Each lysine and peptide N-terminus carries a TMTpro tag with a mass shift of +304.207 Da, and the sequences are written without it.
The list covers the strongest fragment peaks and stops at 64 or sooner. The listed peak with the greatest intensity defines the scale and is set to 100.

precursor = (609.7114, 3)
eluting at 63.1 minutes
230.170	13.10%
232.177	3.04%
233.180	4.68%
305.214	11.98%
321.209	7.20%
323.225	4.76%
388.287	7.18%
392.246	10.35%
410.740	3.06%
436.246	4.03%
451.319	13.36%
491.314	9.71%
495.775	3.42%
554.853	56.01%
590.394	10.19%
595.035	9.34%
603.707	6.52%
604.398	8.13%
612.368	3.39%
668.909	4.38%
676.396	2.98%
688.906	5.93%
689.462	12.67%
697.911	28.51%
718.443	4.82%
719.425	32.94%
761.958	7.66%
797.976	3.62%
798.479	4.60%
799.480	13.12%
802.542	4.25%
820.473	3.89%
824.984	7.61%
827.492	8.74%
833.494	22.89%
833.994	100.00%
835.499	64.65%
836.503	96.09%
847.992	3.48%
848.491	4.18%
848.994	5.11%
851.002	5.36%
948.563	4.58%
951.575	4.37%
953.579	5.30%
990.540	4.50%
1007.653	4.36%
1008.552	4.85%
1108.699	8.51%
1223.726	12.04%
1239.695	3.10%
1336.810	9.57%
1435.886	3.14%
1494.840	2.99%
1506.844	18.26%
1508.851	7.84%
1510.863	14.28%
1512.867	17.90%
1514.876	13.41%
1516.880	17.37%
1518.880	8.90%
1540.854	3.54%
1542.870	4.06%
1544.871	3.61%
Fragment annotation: 554.85 [y_7++], 719.43 [b_4], 451.32 [y_1], 689.46 [y_3-NH3], 1223.73 [y_8], 305.21 [whole tag], 392.25 [b_1], 590.39 [y_2-NH3], 491.31 [b_2], 1336.81 [y_9], 1108.70 [y_7], 604.40 [b_3], 603.71 [prec-H2O+++], 688.91 [b_10++], 1008.55 [b_7], 718.44 [y_10++], 990.54 [b_7-H2O], 668.91 [y_9++], 1007.65 [y_6], 802.54 [y_4-NH3], 820.47 [b_5], 612.37 [y_8++], 1435.89 [y_10]
First choice: SVIDTSTIVRK
ID confidence: 0.99
Lower-ranked matches: none
Precursor mass error: +0.1 ppm | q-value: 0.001 | Source protein: Striatin (STRN, O43815) | Residues: 259-269 | Order not fixed by the main ion series: S6-T7, I8-R10

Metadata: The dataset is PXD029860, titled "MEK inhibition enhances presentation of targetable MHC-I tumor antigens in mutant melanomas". Sample: Homo sapiens. Sample details: strain: SK-MEL-28; material: melanoma cells. Digestion was done with trypsin. Precursors were fragmented using HCD; instrument: Orbitrap Exploris 480.